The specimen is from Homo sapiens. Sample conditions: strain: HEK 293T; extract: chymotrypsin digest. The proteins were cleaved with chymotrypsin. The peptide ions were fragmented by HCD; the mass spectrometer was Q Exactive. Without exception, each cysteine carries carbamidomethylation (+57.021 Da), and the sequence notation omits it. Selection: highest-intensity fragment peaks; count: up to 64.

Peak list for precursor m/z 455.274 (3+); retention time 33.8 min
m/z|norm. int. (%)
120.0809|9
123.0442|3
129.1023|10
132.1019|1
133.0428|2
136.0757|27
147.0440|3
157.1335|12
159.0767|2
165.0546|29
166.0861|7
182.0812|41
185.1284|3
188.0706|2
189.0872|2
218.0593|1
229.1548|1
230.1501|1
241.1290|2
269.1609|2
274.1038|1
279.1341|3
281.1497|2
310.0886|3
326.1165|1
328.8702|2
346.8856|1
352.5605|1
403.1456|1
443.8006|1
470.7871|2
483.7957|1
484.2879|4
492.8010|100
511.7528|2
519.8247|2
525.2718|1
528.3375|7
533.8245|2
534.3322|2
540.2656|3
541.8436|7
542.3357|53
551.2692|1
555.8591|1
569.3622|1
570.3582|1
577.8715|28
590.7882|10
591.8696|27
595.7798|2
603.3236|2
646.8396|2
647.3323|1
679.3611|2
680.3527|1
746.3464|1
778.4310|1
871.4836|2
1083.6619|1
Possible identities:
#1 TRKTRIIDVVY, 90%
Modified residues: none; Chemical formula: C61H106N18O17; Monoisotopic mass: 1362.7983 Da; Intensity explained: 58%; Backbone bonds with an ion: 3 of 10; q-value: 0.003; Protein match: Small ribosomal subunit protein eS8 (RPS8, P62241); Location: 73-83; Organism: Homo sapiens; Neutral mass: 1362.800 Da
Matched peaks: [(136.0757, "imm Y"), (182.0812, "y_1"), (230.1501, "KT internal"), (241.1290, "b_2-NH3"), (281.1497, "y_2"), (483.7957, "b_8-H2O^2"), (484.2879, "b_8-NH3^2"), (492.8010, "b_8^2"), (533.8245, "b_9-NH3^2"), (542.3357, "b_9^2"), (591.8696, "b_10^2"), (1083.6619, "b_9")]